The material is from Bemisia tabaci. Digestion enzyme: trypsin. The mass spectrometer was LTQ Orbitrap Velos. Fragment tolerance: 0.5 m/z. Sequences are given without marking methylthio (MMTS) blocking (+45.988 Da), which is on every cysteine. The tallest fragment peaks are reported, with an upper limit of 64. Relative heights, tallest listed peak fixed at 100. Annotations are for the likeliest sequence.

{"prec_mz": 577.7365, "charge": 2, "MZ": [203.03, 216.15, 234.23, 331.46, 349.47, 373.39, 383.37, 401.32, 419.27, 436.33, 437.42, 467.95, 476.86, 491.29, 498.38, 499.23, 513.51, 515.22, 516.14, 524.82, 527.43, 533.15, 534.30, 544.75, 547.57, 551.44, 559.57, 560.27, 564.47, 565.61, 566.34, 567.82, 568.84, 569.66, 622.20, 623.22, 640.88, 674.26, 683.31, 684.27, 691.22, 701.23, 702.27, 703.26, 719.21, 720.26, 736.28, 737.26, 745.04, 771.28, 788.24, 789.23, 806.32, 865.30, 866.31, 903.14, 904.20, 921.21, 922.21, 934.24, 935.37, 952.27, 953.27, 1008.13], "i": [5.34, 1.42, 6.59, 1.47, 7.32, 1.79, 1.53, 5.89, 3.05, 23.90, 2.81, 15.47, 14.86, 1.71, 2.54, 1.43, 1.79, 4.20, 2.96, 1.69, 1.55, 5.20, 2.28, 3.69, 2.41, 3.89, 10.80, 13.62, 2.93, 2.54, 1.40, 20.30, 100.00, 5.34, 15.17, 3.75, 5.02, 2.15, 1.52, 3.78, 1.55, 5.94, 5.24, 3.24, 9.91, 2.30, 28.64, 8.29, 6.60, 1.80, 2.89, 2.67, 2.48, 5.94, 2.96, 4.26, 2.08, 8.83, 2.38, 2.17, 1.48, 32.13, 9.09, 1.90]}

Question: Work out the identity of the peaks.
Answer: 234.23 (y2), 436.33 (y4), 622.20 (y5), 736.28 (y6), 865.30 (y7), 952.27 (y8), 476.86 (y8++), 203.03 (b2), 533.15 (b5), 719.21 (b6), 806.32 (b7), 921.21 (b8), 467.95 (y8-H2O++), 515.22 (b5-H2O), 701.23 (b6-H2O), 788.24 (b7-H2O), 568.84 (p-H2O++), 437.42 (y4 isotope), 623.22 (y5 isotope), 720.26 (b6 isotope), 737.26 (y6 isotope), 866.31 (y7 isotope), 922.21 (b8 isotope), 953.27 (y8 isotope)

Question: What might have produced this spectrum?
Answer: SDSENWSDSK
Chance of being right: 0.99
Runners-up: none close

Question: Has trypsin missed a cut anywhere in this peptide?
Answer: No.

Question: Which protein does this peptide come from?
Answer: Eukaryotic initiation factor 4A (BEMITA_LOCUS11652, A0A9P0CFY4), residues 33 to 42.

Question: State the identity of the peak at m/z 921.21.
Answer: m/z 921.21: b8, the first 8 residues (SDSENWSD), charge 1+.

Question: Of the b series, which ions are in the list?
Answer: b2, b5, b6, b7 and b8.